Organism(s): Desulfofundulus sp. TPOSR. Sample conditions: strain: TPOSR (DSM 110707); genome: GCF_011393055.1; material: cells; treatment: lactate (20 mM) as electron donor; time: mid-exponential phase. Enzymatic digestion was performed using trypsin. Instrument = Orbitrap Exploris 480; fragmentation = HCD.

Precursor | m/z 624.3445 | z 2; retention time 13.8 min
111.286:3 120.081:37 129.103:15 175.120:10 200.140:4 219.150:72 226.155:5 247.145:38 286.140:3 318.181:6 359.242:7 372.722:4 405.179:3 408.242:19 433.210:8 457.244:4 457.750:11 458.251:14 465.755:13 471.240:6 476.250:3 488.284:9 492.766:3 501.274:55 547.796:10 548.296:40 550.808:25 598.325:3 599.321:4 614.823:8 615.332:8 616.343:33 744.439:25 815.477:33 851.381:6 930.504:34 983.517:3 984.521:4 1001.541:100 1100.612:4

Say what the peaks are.
y(1) (175.120); y(3) (359.242); y(4) (488.284); y(5) (616.343); y(6) (744.439); y(6)^2+ (372.722); y(7) (815.477); y(7)^2+ (408.242); y(8) (930.504); y(8)^2+ (465.755); y(9) (1001.541); y(9)^2+ (501.274); y(10) (1100.612); y(10)^2+ (550.808); b(2) (247.145); b(3) (318.181); b(4) (433.210); y(5)-NH3 (599.321); y(8)-NH3^2+ (457.244); y(9)-NH3 (984.521); y(9)-NH3^2+ (492.766); a(2) (219.150); parent-H2O^2+ (615.332); internal AK (200.140); internal VAD (286.140); imm(F) (120.081)

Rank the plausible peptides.
FVADAKQEALR - 0.99

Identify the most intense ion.
m/z 1001.541: y(9), the last 9 residues (ADAKQEALR), charge 1+.